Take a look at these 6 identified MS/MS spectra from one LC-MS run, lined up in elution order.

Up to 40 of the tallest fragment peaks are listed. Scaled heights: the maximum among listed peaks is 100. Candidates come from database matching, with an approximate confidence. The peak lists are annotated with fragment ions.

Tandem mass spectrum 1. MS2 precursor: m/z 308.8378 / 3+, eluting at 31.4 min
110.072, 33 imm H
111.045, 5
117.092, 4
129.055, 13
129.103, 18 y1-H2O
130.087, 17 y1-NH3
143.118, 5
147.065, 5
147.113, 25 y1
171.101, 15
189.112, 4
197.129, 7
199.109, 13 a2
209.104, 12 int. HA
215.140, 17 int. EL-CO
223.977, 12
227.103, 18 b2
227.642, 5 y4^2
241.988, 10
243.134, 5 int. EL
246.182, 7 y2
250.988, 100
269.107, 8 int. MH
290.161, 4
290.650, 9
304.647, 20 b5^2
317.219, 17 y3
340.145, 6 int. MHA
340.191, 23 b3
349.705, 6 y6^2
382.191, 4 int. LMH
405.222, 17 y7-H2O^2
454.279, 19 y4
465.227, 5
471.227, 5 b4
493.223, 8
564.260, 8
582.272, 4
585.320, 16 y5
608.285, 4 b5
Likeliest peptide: PELMHAVK (very high, 99%)
Theoretical neutral mass: 923.4899 Da | Intensity explained: 59%

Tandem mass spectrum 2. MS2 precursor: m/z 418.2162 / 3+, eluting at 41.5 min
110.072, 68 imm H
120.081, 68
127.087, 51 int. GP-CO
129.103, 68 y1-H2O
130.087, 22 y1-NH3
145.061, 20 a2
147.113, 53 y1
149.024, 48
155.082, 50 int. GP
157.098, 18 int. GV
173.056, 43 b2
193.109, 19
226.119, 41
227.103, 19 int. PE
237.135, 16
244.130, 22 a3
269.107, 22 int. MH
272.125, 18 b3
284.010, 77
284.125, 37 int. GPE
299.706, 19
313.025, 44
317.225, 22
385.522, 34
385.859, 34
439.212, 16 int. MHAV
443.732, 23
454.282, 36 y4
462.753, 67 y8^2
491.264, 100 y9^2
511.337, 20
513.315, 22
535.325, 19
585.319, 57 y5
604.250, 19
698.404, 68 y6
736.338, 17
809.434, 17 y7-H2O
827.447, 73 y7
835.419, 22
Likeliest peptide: DGVGPELMHAVK (very high, 99%)
Theoretical neutral mass: 1251.6282 Da | Intensity explained: 63%

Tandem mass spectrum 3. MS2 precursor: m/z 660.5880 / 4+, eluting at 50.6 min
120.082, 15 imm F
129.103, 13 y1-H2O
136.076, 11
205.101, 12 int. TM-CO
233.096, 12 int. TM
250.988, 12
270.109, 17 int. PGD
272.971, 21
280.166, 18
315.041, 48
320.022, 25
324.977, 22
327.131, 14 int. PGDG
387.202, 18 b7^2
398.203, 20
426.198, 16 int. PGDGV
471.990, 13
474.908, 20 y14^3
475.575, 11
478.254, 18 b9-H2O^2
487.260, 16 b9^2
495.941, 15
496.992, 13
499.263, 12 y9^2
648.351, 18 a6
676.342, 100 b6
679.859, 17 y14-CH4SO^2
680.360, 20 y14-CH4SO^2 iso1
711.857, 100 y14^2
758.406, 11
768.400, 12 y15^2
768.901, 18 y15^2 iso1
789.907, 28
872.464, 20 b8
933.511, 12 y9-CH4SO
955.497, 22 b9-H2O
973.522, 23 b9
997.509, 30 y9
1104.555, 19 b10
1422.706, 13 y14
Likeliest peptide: RVEGSFPVTMLPGDGVGPELM(ox)HAVK (high, 90%)
Theoretical neutral mass: 2638.3247 Da | Intensity explained: 69%

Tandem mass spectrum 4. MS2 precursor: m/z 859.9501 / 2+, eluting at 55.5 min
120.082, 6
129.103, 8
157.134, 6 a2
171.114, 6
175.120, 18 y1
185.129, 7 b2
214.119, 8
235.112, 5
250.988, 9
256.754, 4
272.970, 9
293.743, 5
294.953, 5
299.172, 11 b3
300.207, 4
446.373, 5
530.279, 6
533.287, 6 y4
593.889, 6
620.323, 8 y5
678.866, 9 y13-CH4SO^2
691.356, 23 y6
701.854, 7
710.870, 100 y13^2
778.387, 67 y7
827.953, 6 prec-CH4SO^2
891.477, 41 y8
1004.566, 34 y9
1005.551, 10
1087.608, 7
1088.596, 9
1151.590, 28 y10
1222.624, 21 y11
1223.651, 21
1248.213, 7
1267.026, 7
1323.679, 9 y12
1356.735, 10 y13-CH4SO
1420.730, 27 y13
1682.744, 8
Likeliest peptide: IANPTAM(ox)LLSASNMLR (very high, 99%)
Theoretical neutral mass: 1717.8855 Da | Intensity explained: 73%

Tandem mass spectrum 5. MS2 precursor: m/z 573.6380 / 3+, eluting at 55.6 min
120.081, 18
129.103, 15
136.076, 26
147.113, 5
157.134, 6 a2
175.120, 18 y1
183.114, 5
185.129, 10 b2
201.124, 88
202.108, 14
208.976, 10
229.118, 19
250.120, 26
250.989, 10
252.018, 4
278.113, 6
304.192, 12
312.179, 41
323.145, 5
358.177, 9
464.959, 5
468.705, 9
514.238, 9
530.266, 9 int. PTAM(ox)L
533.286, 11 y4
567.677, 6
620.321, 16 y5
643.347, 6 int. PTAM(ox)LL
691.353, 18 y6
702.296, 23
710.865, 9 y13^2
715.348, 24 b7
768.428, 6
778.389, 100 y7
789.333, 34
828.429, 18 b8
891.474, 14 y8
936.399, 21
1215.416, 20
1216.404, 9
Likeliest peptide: IANPTAM(ox)LLSASNMLR (very high, 99%)
Theoretical neutral mass: 1717.8855 Da | Intensity explained: 36%

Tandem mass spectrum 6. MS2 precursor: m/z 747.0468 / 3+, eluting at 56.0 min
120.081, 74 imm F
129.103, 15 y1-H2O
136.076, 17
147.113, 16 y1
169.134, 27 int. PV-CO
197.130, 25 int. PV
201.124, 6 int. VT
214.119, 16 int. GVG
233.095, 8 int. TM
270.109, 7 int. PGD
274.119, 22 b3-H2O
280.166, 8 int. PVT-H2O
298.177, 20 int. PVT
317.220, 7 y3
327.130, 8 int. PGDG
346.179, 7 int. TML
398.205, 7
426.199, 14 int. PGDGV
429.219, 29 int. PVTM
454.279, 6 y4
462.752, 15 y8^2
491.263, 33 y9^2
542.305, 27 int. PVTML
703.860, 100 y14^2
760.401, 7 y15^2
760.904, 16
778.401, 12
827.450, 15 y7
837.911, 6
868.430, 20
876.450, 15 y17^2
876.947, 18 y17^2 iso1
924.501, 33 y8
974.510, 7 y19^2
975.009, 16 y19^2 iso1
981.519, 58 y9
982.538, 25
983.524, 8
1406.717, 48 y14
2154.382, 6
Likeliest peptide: GSFPVTMLPGDGVGPELMHAVK (high, 90%)
Theoretical neutral mass: 2238.1177 Da | Intensity explained: 86%

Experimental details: Source species: Homo sapiens. Fragmentation method: HCD.